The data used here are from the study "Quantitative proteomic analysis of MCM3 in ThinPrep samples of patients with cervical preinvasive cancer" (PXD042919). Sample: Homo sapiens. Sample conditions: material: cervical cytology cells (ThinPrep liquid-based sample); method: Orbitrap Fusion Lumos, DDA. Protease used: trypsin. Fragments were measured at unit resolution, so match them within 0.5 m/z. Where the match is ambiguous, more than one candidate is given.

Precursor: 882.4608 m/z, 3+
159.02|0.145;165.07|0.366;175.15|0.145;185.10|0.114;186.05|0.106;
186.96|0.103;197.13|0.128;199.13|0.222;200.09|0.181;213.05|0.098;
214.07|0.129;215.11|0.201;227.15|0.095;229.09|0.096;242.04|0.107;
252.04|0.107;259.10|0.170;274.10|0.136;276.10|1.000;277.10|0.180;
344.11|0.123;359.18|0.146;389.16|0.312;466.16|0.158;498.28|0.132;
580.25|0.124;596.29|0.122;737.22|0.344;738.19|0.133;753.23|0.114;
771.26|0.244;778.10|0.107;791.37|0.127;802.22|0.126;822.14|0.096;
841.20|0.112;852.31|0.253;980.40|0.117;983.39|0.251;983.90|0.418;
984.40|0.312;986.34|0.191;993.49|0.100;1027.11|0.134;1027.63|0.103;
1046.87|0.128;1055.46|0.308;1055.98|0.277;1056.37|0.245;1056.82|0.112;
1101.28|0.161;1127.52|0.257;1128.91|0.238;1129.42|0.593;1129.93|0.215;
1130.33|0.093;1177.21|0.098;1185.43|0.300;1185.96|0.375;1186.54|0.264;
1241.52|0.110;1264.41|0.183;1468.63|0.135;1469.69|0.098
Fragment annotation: [(175.15, "y1"), (259.10, "b2-17"), (276.10, "b2"), (389.16, "b3"), (466.16, "y4"), (737.22, "y7"), (738.19, "y7 M+1"), (753.23, "y21(3+)"), (852.31, "y8"), (980.40, "y9"), (983.90, "y18(2+)"), (1027.11, "y19(2+)"), (1055.46, "y20(2+)"), (1127.52, "y10"), (1129.42, "y21(2+)"), (1185.96, "y22(2+)"), (1468.63, "y13"), (1469.69, "y13 M+1")]
Candidates, best first: {"FQLFGSPSGQKDLLFKDSAIGFSR": "99%"}
Modifications: none | Molecular formula: C122H185N31O35 | Calculated mass: 2644.3649 Da | Share of listed intensity explained: 41% | Backbone bonds with an ion: 12 of 23 | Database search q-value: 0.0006 | Source protein: Lactotransferrin (LTF, P02788) | Neutral mass: 2644.361 Da